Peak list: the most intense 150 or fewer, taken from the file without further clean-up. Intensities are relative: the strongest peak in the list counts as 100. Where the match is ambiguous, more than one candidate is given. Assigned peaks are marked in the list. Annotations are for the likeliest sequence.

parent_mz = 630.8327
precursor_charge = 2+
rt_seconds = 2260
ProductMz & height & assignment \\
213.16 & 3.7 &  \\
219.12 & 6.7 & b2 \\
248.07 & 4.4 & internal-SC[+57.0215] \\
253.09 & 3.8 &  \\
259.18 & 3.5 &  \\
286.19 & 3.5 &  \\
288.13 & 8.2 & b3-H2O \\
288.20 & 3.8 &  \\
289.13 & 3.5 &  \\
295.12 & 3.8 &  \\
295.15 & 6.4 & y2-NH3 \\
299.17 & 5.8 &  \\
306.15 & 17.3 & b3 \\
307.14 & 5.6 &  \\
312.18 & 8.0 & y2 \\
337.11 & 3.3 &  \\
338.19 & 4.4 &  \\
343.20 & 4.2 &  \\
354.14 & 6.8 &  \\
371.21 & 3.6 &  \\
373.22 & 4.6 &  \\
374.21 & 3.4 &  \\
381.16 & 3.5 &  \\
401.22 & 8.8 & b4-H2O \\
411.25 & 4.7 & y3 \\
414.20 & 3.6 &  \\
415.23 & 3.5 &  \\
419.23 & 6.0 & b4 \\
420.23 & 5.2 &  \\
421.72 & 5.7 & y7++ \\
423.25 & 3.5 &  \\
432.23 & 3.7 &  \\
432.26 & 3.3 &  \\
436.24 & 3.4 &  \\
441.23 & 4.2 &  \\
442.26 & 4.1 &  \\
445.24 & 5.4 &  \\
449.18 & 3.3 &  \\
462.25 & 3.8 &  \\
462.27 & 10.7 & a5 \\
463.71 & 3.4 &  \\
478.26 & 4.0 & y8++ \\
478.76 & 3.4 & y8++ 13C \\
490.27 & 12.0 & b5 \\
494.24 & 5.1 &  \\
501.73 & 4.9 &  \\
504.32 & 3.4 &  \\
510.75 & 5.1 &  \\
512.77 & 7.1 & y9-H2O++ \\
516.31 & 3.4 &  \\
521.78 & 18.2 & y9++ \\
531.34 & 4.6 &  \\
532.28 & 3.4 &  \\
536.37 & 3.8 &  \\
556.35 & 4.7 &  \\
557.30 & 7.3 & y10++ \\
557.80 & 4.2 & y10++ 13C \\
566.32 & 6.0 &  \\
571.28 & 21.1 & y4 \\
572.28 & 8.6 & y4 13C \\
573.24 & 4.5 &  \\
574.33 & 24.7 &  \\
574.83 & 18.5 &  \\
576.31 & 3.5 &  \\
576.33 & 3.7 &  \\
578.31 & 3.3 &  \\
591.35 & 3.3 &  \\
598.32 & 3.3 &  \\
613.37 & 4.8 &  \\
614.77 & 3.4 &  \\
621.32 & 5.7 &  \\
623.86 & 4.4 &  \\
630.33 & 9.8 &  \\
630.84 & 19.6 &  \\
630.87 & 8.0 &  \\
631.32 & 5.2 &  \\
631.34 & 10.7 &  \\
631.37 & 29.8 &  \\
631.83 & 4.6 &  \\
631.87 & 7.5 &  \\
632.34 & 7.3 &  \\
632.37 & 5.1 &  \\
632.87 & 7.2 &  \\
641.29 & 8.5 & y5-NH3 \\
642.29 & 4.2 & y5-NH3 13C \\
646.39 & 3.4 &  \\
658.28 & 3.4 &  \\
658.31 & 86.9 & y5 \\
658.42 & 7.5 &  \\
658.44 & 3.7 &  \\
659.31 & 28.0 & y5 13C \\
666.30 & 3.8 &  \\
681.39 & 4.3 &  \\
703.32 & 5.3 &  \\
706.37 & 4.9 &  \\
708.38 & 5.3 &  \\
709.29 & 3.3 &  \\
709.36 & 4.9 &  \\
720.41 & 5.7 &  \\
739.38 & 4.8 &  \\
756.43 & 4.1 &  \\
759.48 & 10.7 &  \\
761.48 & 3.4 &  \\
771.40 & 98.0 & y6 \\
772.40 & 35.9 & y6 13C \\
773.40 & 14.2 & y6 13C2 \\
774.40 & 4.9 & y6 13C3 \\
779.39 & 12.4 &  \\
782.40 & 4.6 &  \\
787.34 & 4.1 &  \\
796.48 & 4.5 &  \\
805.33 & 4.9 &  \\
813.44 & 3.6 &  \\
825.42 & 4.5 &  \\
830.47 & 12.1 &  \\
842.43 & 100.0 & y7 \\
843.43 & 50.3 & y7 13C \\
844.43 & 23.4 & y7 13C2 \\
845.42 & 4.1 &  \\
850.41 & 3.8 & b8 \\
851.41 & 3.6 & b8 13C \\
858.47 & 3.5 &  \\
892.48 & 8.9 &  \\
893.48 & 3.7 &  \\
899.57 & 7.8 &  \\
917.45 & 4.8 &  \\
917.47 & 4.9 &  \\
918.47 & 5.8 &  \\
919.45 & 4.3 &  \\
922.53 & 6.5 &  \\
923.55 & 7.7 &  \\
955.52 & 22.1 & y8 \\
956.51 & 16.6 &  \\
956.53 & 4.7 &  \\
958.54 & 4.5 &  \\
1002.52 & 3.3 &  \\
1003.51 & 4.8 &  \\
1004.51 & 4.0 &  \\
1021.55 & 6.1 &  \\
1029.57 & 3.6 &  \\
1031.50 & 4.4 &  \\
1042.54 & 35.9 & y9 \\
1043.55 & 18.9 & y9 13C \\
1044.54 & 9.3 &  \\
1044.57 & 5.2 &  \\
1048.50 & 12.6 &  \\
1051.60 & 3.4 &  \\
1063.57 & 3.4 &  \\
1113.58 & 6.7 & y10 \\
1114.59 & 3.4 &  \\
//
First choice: FASLALSC[+57.0215]VHR
Confidence: firm, 99%
Formula: C55H89N17O15S; Calculated monoisotopic mass: 1259.6445 Da; Mass error: +5.0 ppm; Bonds covered: 9 of 10; Precursor neutral mass: 1259.651 Da; Order not fixed by the main ion series: H10-R11

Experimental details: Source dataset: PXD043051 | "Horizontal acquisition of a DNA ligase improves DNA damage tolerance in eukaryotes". The specimen is from Adineta vaga. Sample details: material: whole animal soluble protein extract. Cleavage enzyme: trypsin. Mass spectrometer used: timsTOF Pro.